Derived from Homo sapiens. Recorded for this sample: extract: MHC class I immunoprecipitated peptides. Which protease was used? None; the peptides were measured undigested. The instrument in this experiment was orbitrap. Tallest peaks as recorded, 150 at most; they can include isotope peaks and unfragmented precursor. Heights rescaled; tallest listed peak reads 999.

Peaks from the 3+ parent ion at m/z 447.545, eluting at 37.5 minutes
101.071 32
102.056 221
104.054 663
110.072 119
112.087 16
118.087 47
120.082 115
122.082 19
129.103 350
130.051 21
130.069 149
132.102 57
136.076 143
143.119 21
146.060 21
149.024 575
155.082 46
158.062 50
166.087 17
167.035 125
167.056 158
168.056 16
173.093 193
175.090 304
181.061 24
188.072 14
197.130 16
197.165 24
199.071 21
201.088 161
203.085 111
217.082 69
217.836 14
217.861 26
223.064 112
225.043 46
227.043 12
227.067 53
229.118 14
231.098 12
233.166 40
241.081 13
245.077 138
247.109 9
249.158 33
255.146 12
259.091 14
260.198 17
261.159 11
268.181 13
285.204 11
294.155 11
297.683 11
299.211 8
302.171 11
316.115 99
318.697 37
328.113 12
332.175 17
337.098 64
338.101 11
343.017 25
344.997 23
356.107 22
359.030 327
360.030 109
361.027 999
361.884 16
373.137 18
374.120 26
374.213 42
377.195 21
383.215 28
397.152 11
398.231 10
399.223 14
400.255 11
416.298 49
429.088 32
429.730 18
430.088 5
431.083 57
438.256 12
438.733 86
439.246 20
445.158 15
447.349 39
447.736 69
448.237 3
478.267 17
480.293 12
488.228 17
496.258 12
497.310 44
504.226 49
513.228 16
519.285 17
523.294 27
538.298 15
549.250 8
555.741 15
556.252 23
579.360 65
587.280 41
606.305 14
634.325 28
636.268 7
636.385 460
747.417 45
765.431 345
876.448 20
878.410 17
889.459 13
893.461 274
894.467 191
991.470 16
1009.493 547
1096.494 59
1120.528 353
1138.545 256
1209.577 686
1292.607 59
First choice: MAEDEEGYRKL
Estimated probability: 0.99
Competing matches: none
Elemental formula: C56H89N15O21S | Monoisotopic mass: 1339.6078 Da | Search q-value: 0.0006 | Precursor neutral mass: 1339.613 Da | Order not shown by the fragments: D4-E5
Peak assignments:
- 102.056: E immonium
- 104.054: M immonium
- 112.087: R-NH3 immonium
- 132.102: y1
- 136.076: Y immonium
- 173.093: internal AE-CO
- 175.090: a2
- 201.088: internal AE
- 203.085: b2
- 217.082: internal ED-CO
- 227.067: internal ED-H2O
- 231.098: internal EE-CO
- 241.081: internal EE-H2O
- 245.077: internal ED
- 259.091: internal EE
- 260.198: y2
- 285.204: internal RK
- 316.115: internal AED
- 318.697: y5^2+
- 356.107: internal EDE-H2O
- 374.120: internal EDE
- 374.213: y6-H2O^2+
- 377.195: internal GYR
- 383.215: y6^2+
- 416.298: y3
- 438.733: y7-H2O^2+
- 445.158: internal AEDE
- 579.360: y4
- 636.385: y5
- 747.417: y6-H2O
- 765.431: y6
- 876.448: y7-H2O
- 991.470: y8-H2O
- 1009.493: y8
- 1120.528: y9-H2O
- 1138.545: y9
- 1209.577: y10